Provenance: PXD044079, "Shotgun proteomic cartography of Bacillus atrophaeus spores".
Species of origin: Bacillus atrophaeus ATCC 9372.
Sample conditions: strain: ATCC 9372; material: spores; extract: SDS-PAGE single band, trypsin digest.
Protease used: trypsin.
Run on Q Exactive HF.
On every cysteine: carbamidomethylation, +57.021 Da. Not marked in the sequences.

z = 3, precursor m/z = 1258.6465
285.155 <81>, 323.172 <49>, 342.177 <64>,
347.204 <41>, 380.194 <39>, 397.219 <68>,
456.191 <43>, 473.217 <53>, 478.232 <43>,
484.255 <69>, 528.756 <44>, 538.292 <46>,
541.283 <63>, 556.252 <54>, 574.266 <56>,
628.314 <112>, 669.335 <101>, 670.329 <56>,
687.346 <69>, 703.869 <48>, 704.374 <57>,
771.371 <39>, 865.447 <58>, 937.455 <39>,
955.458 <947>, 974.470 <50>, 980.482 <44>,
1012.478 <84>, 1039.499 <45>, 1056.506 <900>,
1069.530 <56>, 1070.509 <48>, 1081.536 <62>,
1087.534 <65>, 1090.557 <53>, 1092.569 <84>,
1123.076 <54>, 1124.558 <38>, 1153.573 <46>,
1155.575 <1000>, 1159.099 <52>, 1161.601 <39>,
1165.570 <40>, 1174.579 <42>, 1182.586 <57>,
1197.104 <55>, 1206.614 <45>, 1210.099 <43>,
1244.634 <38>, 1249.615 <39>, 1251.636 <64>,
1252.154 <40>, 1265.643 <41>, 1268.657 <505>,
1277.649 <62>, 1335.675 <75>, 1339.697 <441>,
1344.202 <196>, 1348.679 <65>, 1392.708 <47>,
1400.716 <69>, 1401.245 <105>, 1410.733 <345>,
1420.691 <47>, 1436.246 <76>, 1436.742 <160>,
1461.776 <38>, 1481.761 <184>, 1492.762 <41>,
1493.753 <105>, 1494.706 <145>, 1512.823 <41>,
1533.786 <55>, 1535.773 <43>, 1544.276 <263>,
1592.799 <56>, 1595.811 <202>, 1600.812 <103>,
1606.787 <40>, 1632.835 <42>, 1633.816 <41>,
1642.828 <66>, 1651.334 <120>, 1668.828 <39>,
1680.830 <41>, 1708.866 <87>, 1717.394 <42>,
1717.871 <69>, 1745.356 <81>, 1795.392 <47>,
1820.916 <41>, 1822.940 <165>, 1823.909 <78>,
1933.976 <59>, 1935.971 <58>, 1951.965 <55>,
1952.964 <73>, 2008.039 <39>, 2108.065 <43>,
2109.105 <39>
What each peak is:
347.204,y3
484.255,y4
541.283,y5
628.314,y6
955.458,y9
478.232,y9++
1056.506,y10
528.756,y10++
1155.575,y11
1268.657,y12
1339.697,y13
1410.733,y14
1481.761,y15
1595.811,y16
1708.866,y17
1822.940,y18
1123.076,y22++
1251.636,y25++
1344.202,y27++
1400.716,y28++
1436.246,y29++
1493.753,y30++
1544.276,y31++
1600.812,y32++
1651.334,y33++
285.155,b3
342.177,b4
473.217,b5
574.266,b6
687.346,b7
974.470,b10
1087.534,b11
1951.965,b20
1182.586,b24++
937.455,y9-H2O
1039.499,y10-NH3
1392.708,y14-H2O
1335.675,y27-NH3++
1535.773,y31-NH3++
1642.828,y33-NH3++
456.191,b5-NH3
556.252,b6-H2O
669.335,b7-H2O
670.329,b7-NH3
771.371,b8-NH3
1069.530,b11-H2O
1070.509,b11-NH3
1820.916,b19-H2O
1933.976,b20-H2O
1081.536,b22-NH3++
1244.634,b26-H2O++
1401.245,b29-H2O++
1436.742,y29++ 13C
1952.964,b20 13C
Leading candidate: GQVGMTITDAIGQSVAHTAINLNAAAIVTPTESGHTAR
Probability correct: 99%
Mods: none
Calculated mass: 3772.9166 Da
Share of listed intensity explained: 77%
Bonds covered: 25 of 37
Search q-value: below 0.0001
From protein: Pyruvate kinase (BATR1942_12375, A0ABM5M011)
Taxon: Bacillus atrophaeus